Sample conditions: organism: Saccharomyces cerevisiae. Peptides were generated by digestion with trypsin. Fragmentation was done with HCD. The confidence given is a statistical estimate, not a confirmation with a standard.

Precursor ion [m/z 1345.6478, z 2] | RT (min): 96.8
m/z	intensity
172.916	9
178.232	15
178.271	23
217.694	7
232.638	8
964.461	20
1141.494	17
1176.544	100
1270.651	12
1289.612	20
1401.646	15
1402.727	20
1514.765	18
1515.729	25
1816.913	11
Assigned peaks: y8 at 964.461; b11 at 1141.494; y10 at 1176.544; y11 at 1289.612; b13 at 1401.646; y12 at 1402.727; b14 at 1514.765
Candidate: ITSQASSAEHEFLIPDSASWQMVR - tentative, 60%
Neutral mass: 2689.281 Da